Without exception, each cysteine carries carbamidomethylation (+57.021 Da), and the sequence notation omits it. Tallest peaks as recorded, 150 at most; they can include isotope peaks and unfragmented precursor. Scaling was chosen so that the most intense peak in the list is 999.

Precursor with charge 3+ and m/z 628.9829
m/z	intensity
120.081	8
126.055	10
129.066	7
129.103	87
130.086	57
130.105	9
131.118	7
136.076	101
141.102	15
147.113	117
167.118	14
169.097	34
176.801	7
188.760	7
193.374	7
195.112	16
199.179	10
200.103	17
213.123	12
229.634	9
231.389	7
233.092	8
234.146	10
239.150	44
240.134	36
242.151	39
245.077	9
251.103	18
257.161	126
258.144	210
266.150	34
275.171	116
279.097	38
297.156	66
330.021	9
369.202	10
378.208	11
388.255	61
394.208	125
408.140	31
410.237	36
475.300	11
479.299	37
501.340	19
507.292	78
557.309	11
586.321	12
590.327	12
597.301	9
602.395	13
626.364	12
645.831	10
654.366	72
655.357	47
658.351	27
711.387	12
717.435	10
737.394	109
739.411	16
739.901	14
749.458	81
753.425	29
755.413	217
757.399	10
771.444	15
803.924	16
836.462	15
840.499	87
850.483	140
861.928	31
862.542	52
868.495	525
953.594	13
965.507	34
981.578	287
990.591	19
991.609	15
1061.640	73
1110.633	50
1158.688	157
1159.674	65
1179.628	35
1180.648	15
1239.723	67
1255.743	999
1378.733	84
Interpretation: YDEVAQTLEFARDLSK
How sure: good
Not ruled out: -
Molecular formula: C83H129N21O29; Precursor error: +0.2 ppm; Share of listed intensity explained: 13%; Backbone bonds with an ion: 8 of 15; From protein: Caprin homolog (LOC113508429, A0A7E5X247); Position in protein: 68-83; Taxon: Trichoplusia ni; Residues whose order the peaks leave open: Y1-D2, A5-Q6, T7-L8, F10-L14
Fragment assignments: 120.08: immonium F | 129.10: y1-H2O | 130.09: y1-NH3 | 130.11: y1-H2O isotope | 136.08: immonium Y | 147.11: y1 | 234.15: y2 | 251.10: a2 | 279.10: b2 | 408.14: b3 | 590.33: y10++ | 645.83: y11-NH3++ | 739.41: y13++ | 803.92: y14++ | 836.46: y7 | 965.51: y8 | 1179.63: y10 | 1378.73: y12

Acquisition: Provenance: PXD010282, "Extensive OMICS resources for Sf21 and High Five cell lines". Organisms in this study: Spodoptera frugiperda and Trichoplusia ni. Experimental condition: strain: High Five; material: cells; extract: tryptic peptides, high pH reversed-phase prefractionated; method: MaxQuant Andromeda peak list, HCD FTMS. Proteins were subjected to digestion with trypsin. Peaks come from MaxQuant's processed lists, in which most multiply charged fragments are given as 1+.